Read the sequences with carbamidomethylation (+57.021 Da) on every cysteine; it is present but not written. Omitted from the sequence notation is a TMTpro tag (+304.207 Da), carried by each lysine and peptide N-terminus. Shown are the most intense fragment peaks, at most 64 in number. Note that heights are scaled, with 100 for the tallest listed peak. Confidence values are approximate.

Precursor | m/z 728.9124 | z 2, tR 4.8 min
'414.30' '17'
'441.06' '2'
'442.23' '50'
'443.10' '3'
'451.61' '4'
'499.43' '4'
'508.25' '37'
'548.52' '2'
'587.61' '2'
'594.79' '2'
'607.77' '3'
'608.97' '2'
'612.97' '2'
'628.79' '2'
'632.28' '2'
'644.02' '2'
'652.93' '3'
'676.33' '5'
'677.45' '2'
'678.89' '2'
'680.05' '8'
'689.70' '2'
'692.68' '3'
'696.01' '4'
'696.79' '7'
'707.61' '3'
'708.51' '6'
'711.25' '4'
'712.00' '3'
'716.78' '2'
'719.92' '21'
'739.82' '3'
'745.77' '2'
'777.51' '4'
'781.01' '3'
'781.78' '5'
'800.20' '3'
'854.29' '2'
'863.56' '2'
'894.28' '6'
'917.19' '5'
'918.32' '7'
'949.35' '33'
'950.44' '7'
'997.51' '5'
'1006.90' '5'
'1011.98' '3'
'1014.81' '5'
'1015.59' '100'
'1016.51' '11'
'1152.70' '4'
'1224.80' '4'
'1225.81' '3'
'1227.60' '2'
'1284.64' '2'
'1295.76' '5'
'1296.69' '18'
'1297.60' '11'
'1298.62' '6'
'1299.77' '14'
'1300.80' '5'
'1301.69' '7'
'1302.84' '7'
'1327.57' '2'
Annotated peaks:
y2	508.25
y6	918.32
y7	1015.59
b1	442.23
b3	676.33
b4	777.51
b6	949.35
y7-H2O	997.51
a1	414.30
precursor-H2O++	719.92
b1 13C	443.10
b3 13C	677.45
b6 13C	950.44
y7 13C	1016.51
Top candidate: HPHTGDGK (confident)
Mods: only the fixed ones; Theoretical neutral mass: 1455.8080 Da; Mass error: +1.6 ppm; Intensity explained: 59%; Cleavages seen: 5 of 7; Protein: Death-associated protein 1 (Dap, Q91XC8); Location: 30-37; Taxon: Mus musculus; Precursor neutral mass: 1455.810 Da

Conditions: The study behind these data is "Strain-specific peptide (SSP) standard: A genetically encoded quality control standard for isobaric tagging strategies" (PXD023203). Biological source: Mus musculus. Conditions of this sample: material: liver; mixed channels: liver from 8 mouse strains (129S1/SvImJ, A/J, C57BL/6J, CAST/EiJ, NOD/ShiLtJ, NZO/HlLtJ, PWK/PhJ, WSB/EiJ). The protease here was trypsin. The mass spectrometer used was Orbitrap Eclipse, with CID as the fragmentation method. Fragment m/z values are accurate only to about 0.5.